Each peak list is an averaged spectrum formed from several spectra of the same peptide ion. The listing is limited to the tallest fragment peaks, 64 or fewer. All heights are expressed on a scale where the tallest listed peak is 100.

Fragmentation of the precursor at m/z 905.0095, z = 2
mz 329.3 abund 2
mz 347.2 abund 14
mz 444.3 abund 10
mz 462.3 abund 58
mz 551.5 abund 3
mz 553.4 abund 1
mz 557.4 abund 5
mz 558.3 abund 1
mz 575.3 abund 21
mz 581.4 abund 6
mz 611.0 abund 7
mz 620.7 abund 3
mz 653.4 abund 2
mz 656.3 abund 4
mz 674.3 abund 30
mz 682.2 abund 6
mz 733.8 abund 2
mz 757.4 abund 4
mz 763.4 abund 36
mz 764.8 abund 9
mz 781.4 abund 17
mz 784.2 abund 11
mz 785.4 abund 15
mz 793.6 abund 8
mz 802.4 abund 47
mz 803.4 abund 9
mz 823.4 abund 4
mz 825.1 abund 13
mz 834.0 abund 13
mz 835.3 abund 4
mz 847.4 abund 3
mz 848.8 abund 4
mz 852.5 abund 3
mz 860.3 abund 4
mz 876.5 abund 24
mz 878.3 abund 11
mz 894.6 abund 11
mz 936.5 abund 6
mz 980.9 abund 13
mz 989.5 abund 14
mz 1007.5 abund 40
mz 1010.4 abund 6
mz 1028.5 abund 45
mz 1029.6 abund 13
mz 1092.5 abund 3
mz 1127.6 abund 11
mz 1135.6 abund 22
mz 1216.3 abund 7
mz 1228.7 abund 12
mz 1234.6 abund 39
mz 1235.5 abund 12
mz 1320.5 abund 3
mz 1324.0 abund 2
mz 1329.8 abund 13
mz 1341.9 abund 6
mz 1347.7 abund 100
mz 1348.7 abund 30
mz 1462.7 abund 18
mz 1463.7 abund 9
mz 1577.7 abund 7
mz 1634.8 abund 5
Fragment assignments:
* 347.2 = y3
* 462.3 = y4
* 575.3 = y5
* 674.3 = y6
* 802.4 = y7
* 1028.5 = y9
* 1127.6 = y10
* 1228.7 = y11
* 1341.9 = y12
* 834.0 = y15(2+)
* 581.4 = b6
* 682.2 = b7
* 781.4 = b8
* 894.6 = b9
* 1007.5 = b10
* 1135.6 = b11
* 1234.6 = b12
* 1347.7 = b13
* 1462.7 = b14
* 1577.7 = b15
* 1634.8 = b16
* 557.4 = y5-H2O
* 656.3 = y6-H2O
* 1010.4 = y9-H2O
* 825.1 = y15-H2O(2+)
* 763.4 = b8-H2O
* 876.5 = b9-H2O
* 989.5 = b10-H2O
* 1329.8 = b13-H2O
* 553.4 = a6
* 785.4 = y14(2+) or y7-NH3
* 803.4 = y7 M+1
* 1029.6 = y9 M+1
* 1235.5 = b12 M+1
* 1348.7 = b13 M+1
* 1463.7 = b14 M+1
Likeliest peptide: AAPEVLTVLLQVLDDGR
Assignment confidence: secure, 99%
Alternatives: none in contention
Calculated monoisotopic mass: 1808.0044 Da | Share of listed intensity explained: 85% | Protein match: Heat shock protein 104 (hsp104, O94641) | Order taken from the database: P3-V5

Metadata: Sampled organism(s): Schizosaccharomyces pombe. The experiment used CID for fragmentation. Fragments were measured at unit resolution, so match them within 0.5 m/z.